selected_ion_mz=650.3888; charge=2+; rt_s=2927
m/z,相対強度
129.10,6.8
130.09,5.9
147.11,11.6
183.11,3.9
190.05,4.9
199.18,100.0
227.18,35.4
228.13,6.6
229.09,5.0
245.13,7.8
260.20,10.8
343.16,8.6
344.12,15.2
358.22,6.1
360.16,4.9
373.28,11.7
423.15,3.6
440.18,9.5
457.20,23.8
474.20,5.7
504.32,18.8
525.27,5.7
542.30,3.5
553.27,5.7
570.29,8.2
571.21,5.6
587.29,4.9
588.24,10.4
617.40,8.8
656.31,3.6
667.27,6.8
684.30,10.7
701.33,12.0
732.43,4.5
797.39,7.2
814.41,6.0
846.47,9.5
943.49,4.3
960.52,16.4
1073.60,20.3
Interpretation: IILNNDIMLIK (99%)
Calculated monoisotopic mass: 1298.7632 Da
Share of listed intensity explained: 76%
Cleavages seen: 9 of 10
Ions assigned:
mz,ion
199.18,a2
227.18,b2
457.20,internal LNND
1073.60,y9
504.32,y4
960.52,y8
344.12,internal NND
373.28,y3
147.11,y1
260.20,y2
846.47,y7
617.40,y5
343.16,internal NDI
245.13,internal IM
129.10,y1-H2O
228.13,internal LN
358.22,internal IML
130.09,y1-NH3
474.20,internal NDIM
229.09,internal NN
360.16,internal DIM
732.43,y6
943.49,y8-NH3

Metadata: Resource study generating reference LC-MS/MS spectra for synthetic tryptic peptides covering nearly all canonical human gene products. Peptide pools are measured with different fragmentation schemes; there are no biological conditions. The sample: run type: standard. These are HCD spectra. Sample: chemically synthesised peptides.